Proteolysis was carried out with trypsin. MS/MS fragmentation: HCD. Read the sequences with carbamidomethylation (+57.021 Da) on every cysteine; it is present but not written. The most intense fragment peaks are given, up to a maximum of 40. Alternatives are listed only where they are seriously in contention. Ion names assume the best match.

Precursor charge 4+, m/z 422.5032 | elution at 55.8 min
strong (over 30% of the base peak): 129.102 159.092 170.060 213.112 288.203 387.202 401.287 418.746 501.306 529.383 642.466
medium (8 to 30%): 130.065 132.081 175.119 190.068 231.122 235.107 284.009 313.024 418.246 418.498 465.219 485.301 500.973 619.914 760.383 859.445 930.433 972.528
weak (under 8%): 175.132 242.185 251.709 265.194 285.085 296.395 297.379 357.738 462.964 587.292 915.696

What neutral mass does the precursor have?
Multiplying (m/z − 1.00728) by 4 gives a neutral mass of 1685.984 Da.

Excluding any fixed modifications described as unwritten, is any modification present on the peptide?
Nope.

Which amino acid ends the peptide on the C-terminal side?
It is arginine (R).

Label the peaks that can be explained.
159.092 imm(W) | 175.119 y1 | 242.185 int(LK) | 265.194 y4²⁺ | 288.203 y2 | 401.287 y3 | 418.246 precursor-NH3⁴⁺ | 418.498 precursor-NH3⁴⁺ M+1 | 465.219 b7-NH3²⁺ | 500.973 y12³⁺ | 529.383 y4 | 619.914 y10²⁺ | 642.466 y5

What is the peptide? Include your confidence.
WDFMRPIVLKLLR
Estimated confidence: confident, 99%

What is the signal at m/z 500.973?
m/z: 500.973 | Ion: y12³⁺ | Description: the last 12 residues (DFMRPIVLKLLR), charge 3+

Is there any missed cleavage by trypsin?
Cleavage was missed after K10, for a total of 1.

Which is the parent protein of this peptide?
Cullin-5 (CUL5, Q93034), residues 19 to 31.

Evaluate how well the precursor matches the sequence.
The deviation from the calculated m/z of 422.5024 is +2.0 ppm.